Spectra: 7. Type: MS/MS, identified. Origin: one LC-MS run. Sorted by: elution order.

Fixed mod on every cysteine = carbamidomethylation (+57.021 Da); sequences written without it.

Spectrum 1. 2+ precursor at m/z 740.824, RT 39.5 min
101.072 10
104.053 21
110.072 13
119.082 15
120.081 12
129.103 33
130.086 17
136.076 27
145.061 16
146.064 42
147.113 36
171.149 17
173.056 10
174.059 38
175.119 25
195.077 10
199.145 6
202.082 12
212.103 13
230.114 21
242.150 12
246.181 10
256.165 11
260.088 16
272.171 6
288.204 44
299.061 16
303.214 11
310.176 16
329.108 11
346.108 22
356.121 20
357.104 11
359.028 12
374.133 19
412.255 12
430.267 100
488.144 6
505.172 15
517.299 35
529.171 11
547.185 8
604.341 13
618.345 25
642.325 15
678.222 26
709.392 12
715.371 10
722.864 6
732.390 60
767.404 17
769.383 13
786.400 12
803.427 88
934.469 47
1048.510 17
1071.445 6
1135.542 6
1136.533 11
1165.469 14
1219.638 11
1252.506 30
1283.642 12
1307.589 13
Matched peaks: 147.113 y1 +K, 246.181 y2 +V, 430.267 y4 +PS, 517.299 y5 +S, 618.345 y6 +T, 732.390 y7 +N, 803.427 y8 +A, 934.469 y9 +M, 1048.510 y10 +N, 1135.542 y11 +S, 129.103 y1-H2O, 130.086 y1-NH3, 412.255 y4-H2O, 786.400 y8-NH3, 145.061 int(GS), 202.082 int(SN), 104.053 M immonium
Best hit: [Carbamyl]-MNGSNMANTSPSVK [fairly high, 90%]
Mods: carbamylation on the N-terminus
Protein: Polyadenylate-binding protein-interacting protein 2B (PAIP2B, Q9ULR5)
Position in protein: 1-14
Observed mass: 1479.633 Da
Stretches of unproven order: M1-G3, P11-S12

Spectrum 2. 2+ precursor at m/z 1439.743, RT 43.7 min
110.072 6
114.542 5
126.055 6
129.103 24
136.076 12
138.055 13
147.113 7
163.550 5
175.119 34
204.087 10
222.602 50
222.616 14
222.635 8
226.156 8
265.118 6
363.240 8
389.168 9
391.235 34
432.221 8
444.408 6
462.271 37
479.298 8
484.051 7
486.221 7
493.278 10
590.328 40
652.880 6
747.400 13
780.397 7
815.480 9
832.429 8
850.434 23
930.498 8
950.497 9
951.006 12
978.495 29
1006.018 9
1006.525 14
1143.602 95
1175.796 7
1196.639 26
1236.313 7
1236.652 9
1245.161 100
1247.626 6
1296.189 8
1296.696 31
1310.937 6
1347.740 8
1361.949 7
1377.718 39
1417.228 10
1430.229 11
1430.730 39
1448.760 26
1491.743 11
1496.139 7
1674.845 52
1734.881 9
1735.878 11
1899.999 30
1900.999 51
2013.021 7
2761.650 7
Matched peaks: 175.119 y1 +R, 432.221 y3 +QE, 747.400 y6 +TTL, 1143.602 y10, 1377.718 y12 +PH, 1448.760 y13 +A, 1674.845 y15 +PE, 1899.999 y17 +PK, 950.497 y17++, 1196.639 y22++, 1245.161 y23++ +P, 389.168 b4, 486.221 b5 +P, 850.434 b9, 978.495 b10 +Q, 1734.881 b17, 780.397 y14-H2O++, 1006.018 y18-NH3++, 1236.652 y23-NH3++, 832.429 b9-H2O, 1430.229 parent-H2O++, 1430.730 parent-NH3++, 226.156 int(PK), 391.235 int(PPPV), 462.271 int(PPPVA), 493.278 int(PPVAQ), 590.328 int(PPPVAQ), 110.072 H immonium, 951.006 y17++ iso1, 1006.525 y18-NH3++ iso1, 1735.878 b17 iso1, 1900.999 y17 iso1
Best hit: ASETPPPVAQPKPEAPHPGLETTLQER isolated at M+1 [fairly high, 90%]
Mods: none
Protein: Coiled-coil and C2 domain-containing protein 1A (CC2D1A, Q6P1N0)
Position in protein: 117-143
Observed mass: 2877.471 Da (M+1 peak)
Stretches of unproven order: A1-T4, P6-A9, P11-K12, P13-E14, P16-H17, P18-E21, T22-L24, Q25-E26

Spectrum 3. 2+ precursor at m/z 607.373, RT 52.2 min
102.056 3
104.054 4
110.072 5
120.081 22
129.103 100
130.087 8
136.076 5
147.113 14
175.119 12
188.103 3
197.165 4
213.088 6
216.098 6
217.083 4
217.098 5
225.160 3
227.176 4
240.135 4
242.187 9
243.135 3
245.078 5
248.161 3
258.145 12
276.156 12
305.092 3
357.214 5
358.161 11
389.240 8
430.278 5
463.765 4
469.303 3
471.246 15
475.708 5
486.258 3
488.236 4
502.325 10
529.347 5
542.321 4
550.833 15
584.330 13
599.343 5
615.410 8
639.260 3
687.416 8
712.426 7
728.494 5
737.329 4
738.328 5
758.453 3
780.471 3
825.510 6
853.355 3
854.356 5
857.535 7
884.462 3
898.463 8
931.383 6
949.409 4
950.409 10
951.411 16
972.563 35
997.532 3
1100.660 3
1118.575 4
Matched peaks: 147.113 y1 +K, 276.156 y2 +E, 389.240 y3 +I, 502.325 y4 +L, 615.410 y5 +I, 728.494 y6 +I, 857.535 y7 +E, 972.563 y8 +D, 1100.660 y9 +K, 550.833 y9++, 242.187 b2 +LK, 357.214 b3 +D, 486.258 b4 +E, 599.343 b5 +I, 712.426 b6 +I, 825.510 b7 +L, 129.103 y1-H2O, 130.087 y1-NH3, 258.145 y2-H2O, 542.321 y9-NH3++, 225.160 b2-NH3, 358.161 int(DEI), 469.303 int(EIIL), 471.246 int(DEII), 102.056 E immonium
Best hit: LKDEIILIEK [high, 99%]
Mods: none
Protein: Sorting nexin-25 (SNX25, Q9H3E2)
Position in protein: 479-488
Observed mass: 1212.731 Da
Stretches of unproven order: none
Apparently also in the isolation window: SQMKEDPDMASAVAAIR (3+), giving 175.119 y1, 216.098 b2, 430.278 y4, 529.347 y5, 687.416 y7, 758.453 y8, 931.383 b8

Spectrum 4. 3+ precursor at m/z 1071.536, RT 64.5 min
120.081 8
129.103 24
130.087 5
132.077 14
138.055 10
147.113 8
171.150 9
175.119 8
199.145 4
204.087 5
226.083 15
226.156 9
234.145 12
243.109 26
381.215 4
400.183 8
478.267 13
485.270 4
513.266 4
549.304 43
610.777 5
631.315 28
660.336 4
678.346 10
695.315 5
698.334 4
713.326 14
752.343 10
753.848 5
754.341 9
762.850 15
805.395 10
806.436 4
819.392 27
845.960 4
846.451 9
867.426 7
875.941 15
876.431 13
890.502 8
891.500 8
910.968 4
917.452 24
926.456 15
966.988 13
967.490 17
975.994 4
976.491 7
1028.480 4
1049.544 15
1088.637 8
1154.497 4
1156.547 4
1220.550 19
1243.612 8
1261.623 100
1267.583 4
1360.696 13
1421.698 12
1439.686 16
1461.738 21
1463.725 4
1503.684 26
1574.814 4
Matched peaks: 147.113 y1 +K, 234.145 y2 +S, 381.215 y3 +F, 549.304 y5 +PA, 678.346 y6 +E, 806.436 y7 +K, 1049.544 y9 +GW, 1261.623 y11 +PD, 631.315 y11++, 1360.696 y12 +V, 1461.738 y13 +T, 1574.814 y14 +L, 243.109 b2 +NQ, 698.334 b12++, 762.850 b13++ +E, 819.392 b14++ +L, 875.941 b15++ +L, 926.456 b16++ +T, 975.994 b17++ +V, 129.103 y1-H2O, 130.087 y1-NH3, 660.336 y6-H2O, 1243.612 y11-H2O, 226.083 b2-NH3, 753.848 b13-H2O++, 754.341 b13-NH3++, 867.426 b15-NH3++, 917.452 b16-H2O++, 966.988 b17-H2O++, 226.156 int(KP), 713.326 int(PDGWKE), 120.081 F immonium, 967.490 b17-H2O++ iso1, 976.491 b17++ iso1
Best hit: NQKPKPENQDESELLTVPDGWKEPAFSK isolated at M+1 [fairly high, 90%]
Mods: none
Protein: KRR1 small subunit processome component homolog (KRR1, Q13601)
Position in protein: 20-47
Observed mass: 3211.586 Da (M+1 peak)
Stretches of unproven order: N1-Q2, K3-S12, P18-D19, G20-W21, P24-A25

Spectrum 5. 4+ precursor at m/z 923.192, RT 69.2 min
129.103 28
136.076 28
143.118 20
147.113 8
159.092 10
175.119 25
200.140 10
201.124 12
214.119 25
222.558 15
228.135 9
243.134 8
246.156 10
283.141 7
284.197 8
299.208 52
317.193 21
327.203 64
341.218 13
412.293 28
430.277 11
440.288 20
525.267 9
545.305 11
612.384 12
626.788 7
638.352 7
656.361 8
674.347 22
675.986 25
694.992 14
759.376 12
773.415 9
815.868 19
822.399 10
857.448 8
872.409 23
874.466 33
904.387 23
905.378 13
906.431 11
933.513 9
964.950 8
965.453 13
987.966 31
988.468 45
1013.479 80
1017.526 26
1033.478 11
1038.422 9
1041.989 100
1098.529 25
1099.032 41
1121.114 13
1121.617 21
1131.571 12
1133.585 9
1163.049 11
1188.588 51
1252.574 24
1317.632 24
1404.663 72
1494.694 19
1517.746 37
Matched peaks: 175.119 y1 +R, 815.868 y14++, 872.409 y15++ +L, 964.950 y17++ +GQ, 1013.479 y18++ +P, 675.986 y18+++, 1041.989 y19++ +G, 694.992 y19+++, 1098.529 y20++ +I, 1163.049 y21++ +E, 822.399 b7, 1252.574 b11, 626.788 b11++, 1494.694 b13 +LE, 1033.478 y19-NH3++, 965.453 b18-NH3++, 283.141 int(PGQ), 136.076 Y immonium, 1099.032 y20++ iso1
Best hit: KISENSYSLDDLEIGPGQLSSSTFDSEKN[Deamidated]ESRR [fairly high, 90%]
Mods: deamidation on N29
Protein: LIM domain and actin-binding protein 1 (LIMA1, Q9UHB6)
Position in protein: 223-255
Observed mass: 3688.739 Da
Stretches of unproven order: K1-Y7, S8-D11, G17-Q18, S20-R32

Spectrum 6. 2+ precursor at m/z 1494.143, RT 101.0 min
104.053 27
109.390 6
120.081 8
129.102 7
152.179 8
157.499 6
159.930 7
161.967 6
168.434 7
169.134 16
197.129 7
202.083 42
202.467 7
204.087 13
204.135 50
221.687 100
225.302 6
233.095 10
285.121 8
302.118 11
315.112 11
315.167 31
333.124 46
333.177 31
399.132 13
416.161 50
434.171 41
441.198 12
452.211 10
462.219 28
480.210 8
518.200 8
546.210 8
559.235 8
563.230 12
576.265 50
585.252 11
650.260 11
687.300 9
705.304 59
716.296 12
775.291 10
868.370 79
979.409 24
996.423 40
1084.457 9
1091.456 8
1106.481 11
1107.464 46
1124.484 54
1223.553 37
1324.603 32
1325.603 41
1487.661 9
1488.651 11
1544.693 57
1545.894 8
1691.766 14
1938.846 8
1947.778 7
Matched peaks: 204.135 y2 +GK, 333.177 y3 +E, 462.219 y4 +E, 576.265 y5 +N, 705.304 y6 +E, 868.370 y7 +Y, 996.423 y8 +Q, 1124.484 y9 +Q, 1223.553 y10 +V, 1324.603 y11 +T, 1487.661 y12 +Y, 1544.693 y13 +G, 1691.766 y14 +F, 202.083 b2 +NS, 333.124 b3 +M, 434.171 b4 +T, 129.102 y1-H2O, 315.167 y3-H2O, 559.235 y5-NH3, 687.300 y6-H2O, 979.409 y8-NH3, 1106.481 y9-H2O, 1107.464 y9-NH3, 315.112 b3-H2O, 416.161 b4-H2O, 563.230 b5-H2O, 650.260 b6-H2O, 169.134 int(PV-CO), 197.129 int(PV), 233.095 int(MT), 441.198 int(PVED), 104.053 M immonium, 120.081 F immonium, 1325.603 y11 iso1, 1488.651 y12 iso1
Best hit: NSMTFSGPVEDMFGYTVQQYENEEGK [high, 99%]
Mods: none
Protein: Integrin alpha-1 (ITGA1, P56199)
Position in protein: 35-60
Observed mass: 2986.271 Da
Stretches of unproven order: N1-S2, F5-M12, G25-K26

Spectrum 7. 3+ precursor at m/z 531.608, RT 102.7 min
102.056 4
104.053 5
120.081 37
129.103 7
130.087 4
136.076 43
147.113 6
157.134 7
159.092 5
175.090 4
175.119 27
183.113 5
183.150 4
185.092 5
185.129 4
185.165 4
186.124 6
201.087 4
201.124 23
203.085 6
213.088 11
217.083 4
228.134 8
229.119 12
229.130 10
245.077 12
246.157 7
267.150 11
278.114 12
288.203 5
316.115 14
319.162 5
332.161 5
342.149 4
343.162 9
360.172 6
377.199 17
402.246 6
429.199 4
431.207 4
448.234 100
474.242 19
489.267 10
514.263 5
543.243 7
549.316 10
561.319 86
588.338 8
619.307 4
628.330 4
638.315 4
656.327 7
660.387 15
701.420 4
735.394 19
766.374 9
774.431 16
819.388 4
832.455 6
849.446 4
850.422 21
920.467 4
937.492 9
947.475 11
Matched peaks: 175.119 y1 +R, 246.157 y2 +A, 377.199 y3 +M, 448.234 y4 +A, 561.319 y5 +I, 660.387 y6 +V, 774.431 y7 +N, 937.492 y8 +Y, 228.134 b3 +GGL, 343.162 b4 +D, 543.243 b6 +EA, 656.327 b7 +L, 819.388 b8 +Y, 229.130 y2-NH3, 360.172 y3-NH3, 431.207 y4-NH3, 920.467 y8-NH3, 638.315 b7-H2O, 628.330 a7, 157.134 int(AL-CO), 175.090 int(AM-CO), 185.129 int(AL), 201.087 int(EA), 201.124 int(LD-CO), 203.085 int(AM), 217.083 int(DE-CO), 229.119 int(LD), 245.077 int(DE), 278.114 int(YN), 316.115 int(DEA), 429.199 int(LDEA), 102.056 E immonium, 104.053 M immonium, 136.076 Y immonium
Best hit: GGLDEALYNVIAMAR [high, 99%]
Mods: none
Protein: Selenocysteine insertion sequence-binding protein 2-like (SECISBP2L, Q93073)
Position in protein: 750-764
Observed mass: 1591.802 Da
Stretches of unproven order: G1-L3, E5-A6

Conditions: The sample was obtained from Homo sapiens. Sample details: material: kidney tissue; method: LC-MS/MS, Q Exactive HF. Digestion of the proteins employed trypsin. Dissociation method: HCD.